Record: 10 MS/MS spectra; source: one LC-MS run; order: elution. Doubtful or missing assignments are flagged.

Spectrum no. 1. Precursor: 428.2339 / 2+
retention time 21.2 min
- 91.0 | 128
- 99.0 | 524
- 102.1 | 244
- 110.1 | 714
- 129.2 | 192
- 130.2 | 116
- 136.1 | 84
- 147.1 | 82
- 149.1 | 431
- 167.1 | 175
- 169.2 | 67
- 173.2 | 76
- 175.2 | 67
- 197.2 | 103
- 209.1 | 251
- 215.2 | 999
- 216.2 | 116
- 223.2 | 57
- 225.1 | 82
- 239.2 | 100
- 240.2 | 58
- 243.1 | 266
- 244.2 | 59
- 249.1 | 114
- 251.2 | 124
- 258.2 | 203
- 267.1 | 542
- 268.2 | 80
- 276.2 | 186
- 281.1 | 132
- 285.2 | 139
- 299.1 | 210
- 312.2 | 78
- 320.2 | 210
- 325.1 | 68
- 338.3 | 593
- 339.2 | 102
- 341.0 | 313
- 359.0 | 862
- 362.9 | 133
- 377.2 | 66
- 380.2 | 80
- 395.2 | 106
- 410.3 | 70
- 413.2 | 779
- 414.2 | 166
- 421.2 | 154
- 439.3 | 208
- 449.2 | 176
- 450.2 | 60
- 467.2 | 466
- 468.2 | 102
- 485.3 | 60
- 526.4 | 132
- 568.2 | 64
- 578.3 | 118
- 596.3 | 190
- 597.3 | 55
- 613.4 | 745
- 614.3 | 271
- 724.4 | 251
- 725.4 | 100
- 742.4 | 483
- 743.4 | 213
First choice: LESLHEK
Probability: 98%
Neutral mass: 854.453 Da
Peak assignments: 110.1 -> imm(H); 129.2 -> y1-H2O; 147.1 -> y1; 215.2 -> a2; 225.1 -> b2-H2O; 243.1 -> b2; 258.2 -> y2-H2O; 276.2 -> y2; 312.2 -> b3-H2O; 395.2 -> y3-H2O; 413.2 -> y3; 414.2 -> y3 M+1; 526.4 -> y4; 596.3 -> y5-NH3; 597.3 -> y5-NH3 M+1; 613.4 -> y5; 614.3 -> y5 M+1; 724.4 -> y6-H2O; 742.4 -> y6; 743.4 -> y6 M+1

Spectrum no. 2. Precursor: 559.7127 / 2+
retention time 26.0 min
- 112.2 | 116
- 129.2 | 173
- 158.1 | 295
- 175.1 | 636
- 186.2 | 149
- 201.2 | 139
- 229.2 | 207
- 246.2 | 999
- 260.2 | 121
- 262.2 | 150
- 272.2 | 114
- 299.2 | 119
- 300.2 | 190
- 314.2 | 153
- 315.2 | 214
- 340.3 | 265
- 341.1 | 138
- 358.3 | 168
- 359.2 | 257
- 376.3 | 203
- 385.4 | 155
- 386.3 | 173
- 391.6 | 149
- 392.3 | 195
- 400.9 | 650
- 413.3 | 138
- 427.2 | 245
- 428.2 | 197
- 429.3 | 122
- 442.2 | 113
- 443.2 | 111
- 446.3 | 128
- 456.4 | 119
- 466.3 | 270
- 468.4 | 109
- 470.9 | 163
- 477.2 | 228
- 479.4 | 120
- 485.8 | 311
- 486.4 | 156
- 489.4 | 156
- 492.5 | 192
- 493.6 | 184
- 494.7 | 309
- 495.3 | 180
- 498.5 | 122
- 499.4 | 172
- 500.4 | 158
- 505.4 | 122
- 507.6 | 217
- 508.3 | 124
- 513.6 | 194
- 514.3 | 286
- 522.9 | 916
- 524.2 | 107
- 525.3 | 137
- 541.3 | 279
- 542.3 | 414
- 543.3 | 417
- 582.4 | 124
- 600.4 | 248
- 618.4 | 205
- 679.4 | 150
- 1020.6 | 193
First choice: no reliable match
Neutral mass: 1117.411 Da

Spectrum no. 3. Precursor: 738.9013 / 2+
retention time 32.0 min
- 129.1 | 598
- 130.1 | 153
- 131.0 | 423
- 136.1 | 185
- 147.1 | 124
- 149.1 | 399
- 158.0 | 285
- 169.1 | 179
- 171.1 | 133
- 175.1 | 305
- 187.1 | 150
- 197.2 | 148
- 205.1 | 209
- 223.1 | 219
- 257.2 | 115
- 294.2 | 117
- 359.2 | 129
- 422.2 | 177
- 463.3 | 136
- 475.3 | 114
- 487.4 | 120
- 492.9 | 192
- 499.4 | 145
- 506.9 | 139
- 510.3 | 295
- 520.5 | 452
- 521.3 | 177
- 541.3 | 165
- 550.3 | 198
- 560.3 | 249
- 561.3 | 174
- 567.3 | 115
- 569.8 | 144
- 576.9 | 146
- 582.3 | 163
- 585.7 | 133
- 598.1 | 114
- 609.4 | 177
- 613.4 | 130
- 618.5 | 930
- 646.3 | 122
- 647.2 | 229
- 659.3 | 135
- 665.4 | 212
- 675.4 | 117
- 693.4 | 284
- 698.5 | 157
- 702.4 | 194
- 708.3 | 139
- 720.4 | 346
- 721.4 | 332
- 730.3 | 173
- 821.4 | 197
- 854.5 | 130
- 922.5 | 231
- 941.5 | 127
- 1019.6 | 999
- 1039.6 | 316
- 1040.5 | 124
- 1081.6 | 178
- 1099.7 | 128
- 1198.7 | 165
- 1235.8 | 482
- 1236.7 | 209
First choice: AAVPVGGAGVHSDALR
Probability: 90%
Neutral mass: 1475.788 Da
Peak assignments: 175.1 -> y1; 359.2 -> y3; 463.3 -> y9^2+; 520.5 -> y11^2+; 618.5 -> y13^2+; 698.5 -> y6; 730.3 -> p-H2O^2+; 854.5 -> y8; 1039.6 -> y11; 1040.5 -> y11 M+1; 1235.8 -> y13; 1236.7 -> y13 M+1

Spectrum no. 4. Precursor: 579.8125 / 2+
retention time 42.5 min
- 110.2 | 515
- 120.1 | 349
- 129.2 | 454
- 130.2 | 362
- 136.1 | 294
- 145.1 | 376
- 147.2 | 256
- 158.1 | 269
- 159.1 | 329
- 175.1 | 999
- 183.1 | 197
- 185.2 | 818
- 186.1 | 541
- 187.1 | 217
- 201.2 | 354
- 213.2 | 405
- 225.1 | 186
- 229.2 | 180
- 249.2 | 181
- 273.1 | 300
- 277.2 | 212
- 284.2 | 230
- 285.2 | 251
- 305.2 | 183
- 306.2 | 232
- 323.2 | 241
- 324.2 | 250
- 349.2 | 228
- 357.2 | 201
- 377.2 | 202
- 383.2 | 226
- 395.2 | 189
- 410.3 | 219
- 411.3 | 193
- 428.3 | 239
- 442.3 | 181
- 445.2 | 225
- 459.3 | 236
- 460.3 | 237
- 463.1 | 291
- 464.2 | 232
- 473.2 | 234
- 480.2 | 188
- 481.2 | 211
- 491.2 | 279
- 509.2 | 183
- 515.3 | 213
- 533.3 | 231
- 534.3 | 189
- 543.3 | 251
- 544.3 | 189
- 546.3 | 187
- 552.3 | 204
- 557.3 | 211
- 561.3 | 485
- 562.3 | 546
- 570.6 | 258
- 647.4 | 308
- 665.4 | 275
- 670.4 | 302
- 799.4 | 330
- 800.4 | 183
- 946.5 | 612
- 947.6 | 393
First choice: VLFELEGSHK
Probability: 95%
Neutral mass: 1157.610 Da
Peak assignments: 110.2 -> imm(H); 120.1 -> imm(F); 129.2 -> y1-H2O; 147.2 -> y1; 185.2 -> a2; 213.2 -> b2; 284.2 -> y2; 410.3 -> y4-H2O; 428.3 -> y4; 557.3 -> y5; 670.4 -> y6; 799.4 -> y7; 800.4 -> y7 M+1; 946.5 -> y8; 947.6 -> y8 M+1

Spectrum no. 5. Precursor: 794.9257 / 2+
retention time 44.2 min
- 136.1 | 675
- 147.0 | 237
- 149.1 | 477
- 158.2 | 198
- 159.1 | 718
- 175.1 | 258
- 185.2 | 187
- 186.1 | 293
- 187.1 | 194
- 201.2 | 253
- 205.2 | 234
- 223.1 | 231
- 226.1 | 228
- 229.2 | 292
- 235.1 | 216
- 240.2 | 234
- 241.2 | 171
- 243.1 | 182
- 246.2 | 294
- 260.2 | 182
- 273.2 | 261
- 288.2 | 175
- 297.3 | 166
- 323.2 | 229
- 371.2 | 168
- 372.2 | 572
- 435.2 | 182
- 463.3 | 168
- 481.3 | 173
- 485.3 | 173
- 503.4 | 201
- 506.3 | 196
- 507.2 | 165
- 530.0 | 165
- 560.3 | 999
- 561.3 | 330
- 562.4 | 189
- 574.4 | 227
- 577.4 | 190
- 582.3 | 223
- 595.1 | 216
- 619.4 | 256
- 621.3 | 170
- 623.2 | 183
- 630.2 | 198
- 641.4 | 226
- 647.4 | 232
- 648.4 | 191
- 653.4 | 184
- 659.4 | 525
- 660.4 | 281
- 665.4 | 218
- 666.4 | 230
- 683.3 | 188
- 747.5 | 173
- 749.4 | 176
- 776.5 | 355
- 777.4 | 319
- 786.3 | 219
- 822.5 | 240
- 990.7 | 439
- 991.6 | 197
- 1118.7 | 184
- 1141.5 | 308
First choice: EVLEKPTC[Carbamidomethyl]FLPQK
Probability: 50%
Neutral mass: 1587.837 Da
Peak assignments: 147.0 -> y1; 201.2 -> a2; 229.2 -> b2; 372.2 -> y3; 485.3 -> y4; 582.3 -> b5-NH3; 786.3 -> p-H2O^2+; 990.7 -> y8; 991.6 -> y8 M+1; 1118.7 -> y9

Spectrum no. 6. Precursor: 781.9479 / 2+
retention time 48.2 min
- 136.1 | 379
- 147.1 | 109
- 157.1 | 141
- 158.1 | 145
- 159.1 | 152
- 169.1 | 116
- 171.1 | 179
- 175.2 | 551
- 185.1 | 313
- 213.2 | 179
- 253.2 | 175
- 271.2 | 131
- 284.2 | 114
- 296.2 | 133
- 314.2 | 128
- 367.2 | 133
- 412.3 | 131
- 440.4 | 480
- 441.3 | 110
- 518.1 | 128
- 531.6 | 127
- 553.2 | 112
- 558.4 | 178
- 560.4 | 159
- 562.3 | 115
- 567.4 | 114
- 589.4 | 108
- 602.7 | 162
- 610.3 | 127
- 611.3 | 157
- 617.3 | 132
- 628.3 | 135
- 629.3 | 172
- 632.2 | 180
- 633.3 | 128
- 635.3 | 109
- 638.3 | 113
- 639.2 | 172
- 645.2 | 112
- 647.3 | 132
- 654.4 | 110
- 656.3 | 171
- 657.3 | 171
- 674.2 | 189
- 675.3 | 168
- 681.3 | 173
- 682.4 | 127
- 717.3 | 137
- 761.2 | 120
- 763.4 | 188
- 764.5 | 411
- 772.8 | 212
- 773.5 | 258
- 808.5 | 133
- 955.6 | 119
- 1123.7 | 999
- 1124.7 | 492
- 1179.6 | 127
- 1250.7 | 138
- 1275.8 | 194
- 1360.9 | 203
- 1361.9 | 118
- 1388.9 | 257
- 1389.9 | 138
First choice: VALRPAFGYSAAALR
Probability: 99%
Neutral mass: 1561.881 Da
Peak assignments: 136.1 -> imm(Y); 157.1 -> y1-H2O; 158.1 -> y1-NH3; 171.1 -> b2; 175.2 -> y1; 271.2 -> y2-NH3; 284.2 -> b3; 412.3 -> a4 or y4-H2O; 440.4 -> b4; 441.3 -> b4 M+1; 562.3 -> y11^2+; 567.4 -> b11^2+; 808.5 -> y8; 955.6 -> y9; 1123.7 -> y11; 1124.7 -> y11 M+1; 1275.8 -> b13; 1360.9 -> a14; 1388.9 -> b14; 1389.9 -> b14 M+1

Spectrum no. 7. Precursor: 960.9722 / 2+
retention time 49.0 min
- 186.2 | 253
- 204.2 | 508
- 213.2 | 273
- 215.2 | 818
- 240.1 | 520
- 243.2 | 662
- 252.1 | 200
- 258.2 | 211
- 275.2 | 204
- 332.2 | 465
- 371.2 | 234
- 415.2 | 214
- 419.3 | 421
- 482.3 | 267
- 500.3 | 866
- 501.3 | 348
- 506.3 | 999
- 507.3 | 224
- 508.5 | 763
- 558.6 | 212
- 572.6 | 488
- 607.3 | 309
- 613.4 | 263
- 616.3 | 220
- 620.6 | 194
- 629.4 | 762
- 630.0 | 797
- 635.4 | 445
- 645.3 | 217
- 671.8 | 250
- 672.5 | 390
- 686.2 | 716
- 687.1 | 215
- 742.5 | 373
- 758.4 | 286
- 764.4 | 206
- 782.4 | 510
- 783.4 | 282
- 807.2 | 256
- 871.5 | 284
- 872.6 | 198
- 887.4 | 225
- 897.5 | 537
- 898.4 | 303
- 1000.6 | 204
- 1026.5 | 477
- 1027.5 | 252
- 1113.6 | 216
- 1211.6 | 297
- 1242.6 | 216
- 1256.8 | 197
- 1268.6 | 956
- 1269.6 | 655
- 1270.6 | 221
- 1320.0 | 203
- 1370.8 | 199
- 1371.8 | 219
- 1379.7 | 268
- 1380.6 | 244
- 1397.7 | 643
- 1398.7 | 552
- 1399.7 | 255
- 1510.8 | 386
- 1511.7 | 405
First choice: unassigned
Neutral mass: 1919.930 Da

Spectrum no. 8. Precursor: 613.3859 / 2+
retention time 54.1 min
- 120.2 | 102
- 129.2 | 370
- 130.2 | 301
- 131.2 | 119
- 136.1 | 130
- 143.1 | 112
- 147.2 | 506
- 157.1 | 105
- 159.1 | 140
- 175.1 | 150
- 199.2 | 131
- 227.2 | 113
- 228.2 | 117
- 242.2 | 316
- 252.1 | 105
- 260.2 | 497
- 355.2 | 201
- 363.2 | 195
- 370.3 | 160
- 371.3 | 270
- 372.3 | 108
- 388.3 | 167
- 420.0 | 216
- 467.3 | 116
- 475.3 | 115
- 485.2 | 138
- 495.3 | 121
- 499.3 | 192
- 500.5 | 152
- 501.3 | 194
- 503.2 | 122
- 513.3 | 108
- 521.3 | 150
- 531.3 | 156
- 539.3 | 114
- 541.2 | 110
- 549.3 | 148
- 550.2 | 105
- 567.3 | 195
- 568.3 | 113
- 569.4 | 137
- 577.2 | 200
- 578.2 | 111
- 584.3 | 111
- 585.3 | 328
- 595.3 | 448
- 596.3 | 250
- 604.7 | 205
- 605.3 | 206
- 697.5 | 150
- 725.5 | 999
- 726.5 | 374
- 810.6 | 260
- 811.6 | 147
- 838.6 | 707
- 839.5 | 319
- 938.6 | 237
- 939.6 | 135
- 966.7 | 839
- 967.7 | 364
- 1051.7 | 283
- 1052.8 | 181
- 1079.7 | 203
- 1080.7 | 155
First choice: RDGGLLLLQLK
Probability: 85%
Neutral mass: 1224.757 Da
Peak assignments: 129.2 -> a1; 147.2 -> y1; 242.2 -> y2-H2O; 260.2 -> y2; 370.3 -> y3-H2O; 371.3 -> y3-NH3; 388.3 -> y3; 420.0 -> b8^2+; 499.3 -> b5; 501.3 -> y4; 604.7 -> p-H2O^2+; 697.5 -> a7; 725.5 -> b7; 726.5 -> b7 M+1; 810.6 -> a8; 838.6 -> b8; 839.5 -> b8 M+1; 938.6 -> a9; 966.7 -> b9; 967.7 -> b9 M+1; 1051.7 -> y10-H2O or a10; 1079.7 -> b10; 1080.7 -> b10 M+1

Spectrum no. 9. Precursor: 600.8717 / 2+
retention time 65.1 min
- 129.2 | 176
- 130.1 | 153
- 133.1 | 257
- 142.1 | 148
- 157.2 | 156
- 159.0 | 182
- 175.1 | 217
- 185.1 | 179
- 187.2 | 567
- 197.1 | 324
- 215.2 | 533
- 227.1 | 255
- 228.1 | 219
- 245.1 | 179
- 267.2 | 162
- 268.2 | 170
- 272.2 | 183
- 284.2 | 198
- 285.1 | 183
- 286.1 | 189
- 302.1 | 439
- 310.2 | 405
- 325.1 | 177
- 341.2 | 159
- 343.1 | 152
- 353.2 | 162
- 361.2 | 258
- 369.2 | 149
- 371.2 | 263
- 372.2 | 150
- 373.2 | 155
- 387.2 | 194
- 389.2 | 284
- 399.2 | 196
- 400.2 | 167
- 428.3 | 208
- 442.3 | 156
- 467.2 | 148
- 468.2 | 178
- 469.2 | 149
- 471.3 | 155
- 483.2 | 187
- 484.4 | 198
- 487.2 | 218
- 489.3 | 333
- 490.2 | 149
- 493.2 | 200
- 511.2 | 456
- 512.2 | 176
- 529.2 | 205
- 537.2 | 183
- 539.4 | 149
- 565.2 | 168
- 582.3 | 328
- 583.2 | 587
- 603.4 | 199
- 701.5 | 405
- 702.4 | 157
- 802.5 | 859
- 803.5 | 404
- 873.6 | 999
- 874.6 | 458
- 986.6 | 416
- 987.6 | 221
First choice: LTIATVLSNIR
Probability: 98%
Neutral mass: 1199.729 Da
Peak assignments: 157.2 -> y1-H2O; 175.1 -> y1; 187.2 -> a2; 197.1 -> b2-H2O; 215.2 -> b2; 302.1 -> y5^2+; 310.2 -> b3-H2O; 371.2 -> a4; 399.2 -> b4; 471.3 -> y4-H2O; 489.3 -> y4; 490.2 -> y4 M+1; 701.5 -> y6; 702.4 -> y6 M+1; 802.5 -> y7; 803.5 -> y7 M+1; 873.6 -> y8; 874.6 -> y8 M+1; 986.6 -> y9; 987.6 -> y9 M+1

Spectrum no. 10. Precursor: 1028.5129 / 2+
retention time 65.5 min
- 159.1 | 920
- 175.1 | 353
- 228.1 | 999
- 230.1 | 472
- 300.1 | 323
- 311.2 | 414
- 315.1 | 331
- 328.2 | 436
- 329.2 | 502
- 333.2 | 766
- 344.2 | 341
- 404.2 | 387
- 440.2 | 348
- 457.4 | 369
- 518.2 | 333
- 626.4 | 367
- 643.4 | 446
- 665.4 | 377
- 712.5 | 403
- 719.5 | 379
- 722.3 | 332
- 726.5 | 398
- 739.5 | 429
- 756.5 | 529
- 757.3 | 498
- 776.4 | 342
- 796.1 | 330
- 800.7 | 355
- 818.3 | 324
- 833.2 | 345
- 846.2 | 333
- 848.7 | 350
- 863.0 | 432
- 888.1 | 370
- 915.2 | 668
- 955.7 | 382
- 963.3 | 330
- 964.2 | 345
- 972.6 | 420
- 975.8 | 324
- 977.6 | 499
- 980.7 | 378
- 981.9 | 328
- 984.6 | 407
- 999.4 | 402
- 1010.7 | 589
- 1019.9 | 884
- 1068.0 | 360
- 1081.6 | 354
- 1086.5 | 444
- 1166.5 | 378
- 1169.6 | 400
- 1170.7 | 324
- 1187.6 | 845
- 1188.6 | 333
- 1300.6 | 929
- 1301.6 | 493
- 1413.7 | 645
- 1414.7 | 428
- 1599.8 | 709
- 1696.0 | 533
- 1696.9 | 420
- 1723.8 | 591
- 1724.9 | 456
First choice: unassigned
Neutral mass: 2055.011 Da

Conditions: The sample was obtained from Trypanosoma brucei. The protease here was trypsin. Acquisition details: instrument Orbitrap Fusion Lumos, fragmentation HCD. Fragment tolerance: 0.5 m/z.